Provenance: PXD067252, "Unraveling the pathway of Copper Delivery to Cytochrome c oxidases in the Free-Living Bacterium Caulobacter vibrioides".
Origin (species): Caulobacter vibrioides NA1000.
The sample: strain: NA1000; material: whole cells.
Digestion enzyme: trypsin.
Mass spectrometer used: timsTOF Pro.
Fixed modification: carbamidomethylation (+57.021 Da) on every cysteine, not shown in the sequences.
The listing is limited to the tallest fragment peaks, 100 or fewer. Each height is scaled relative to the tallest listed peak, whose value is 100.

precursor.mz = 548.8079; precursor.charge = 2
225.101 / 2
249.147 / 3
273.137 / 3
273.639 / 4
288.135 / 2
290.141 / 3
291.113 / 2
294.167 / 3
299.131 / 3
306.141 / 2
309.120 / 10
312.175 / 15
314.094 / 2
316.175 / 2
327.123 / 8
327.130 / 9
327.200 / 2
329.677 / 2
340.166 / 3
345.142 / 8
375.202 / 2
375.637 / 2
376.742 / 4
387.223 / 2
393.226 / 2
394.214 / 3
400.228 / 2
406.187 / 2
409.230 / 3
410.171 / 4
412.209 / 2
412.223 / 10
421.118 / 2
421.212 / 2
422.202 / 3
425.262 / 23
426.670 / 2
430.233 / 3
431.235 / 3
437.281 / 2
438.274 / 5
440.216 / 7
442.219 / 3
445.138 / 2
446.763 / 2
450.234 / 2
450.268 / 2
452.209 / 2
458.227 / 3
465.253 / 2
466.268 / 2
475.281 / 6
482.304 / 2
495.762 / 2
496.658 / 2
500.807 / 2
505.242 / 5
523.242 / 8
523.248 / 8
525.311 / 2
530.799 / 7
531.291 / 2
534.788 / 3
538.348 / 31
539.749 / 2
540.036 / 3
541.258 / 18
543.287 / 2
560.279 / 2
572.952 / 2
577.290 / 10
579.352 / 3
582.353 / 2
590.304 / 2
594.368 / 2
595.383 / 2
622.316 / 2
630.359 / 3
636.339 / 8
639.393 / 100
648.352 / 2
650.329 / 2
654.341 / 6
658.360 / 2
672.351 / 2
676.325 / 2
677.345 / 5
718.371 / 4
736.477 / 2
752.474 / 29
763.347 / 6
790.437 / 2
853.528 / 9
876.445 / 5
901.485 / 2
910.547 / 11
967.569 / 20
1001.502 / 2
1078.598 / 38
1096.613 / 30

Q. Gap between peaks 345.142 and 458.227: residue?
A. Gap of 113.085 observed, consistent with residue mass 113.084 for leucine or isoleucine (L/I).

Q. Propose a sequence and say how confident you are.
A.
1. EGGTITLIHR, 99%

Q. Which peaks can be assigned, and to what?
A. y5 = 639.393; y4 = 538.348; precursor = 1096.613; y6 = 752.474; y3 = 425.262; y9 = 967.569; b6-H2O = 541.258; y2 = 312.175; y8 = 910.547; b4-H2O = 327.130; y7 = 853.528; b4 = 345.142; b5-H2O = 440.216; b7-H2O = 654.341; y9-H2O++ = 475.281; y6++ = 376.742; b5 = 458.227; y2-H2O = 294.167; b7 = 672.351; y8-H2O++ = 446.763

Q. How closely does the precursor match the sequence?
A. The calculated m/z equals 548.8091; accordingly, the error equals -2.2 ppm.

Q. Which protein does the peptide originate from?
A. Methyltransferase (CCNA_02199, A0A0H3C9T1), residues 160 to 169.

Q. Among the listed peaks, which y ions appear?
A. y2, y3, y4, y5, y6, y7, y8 and y9.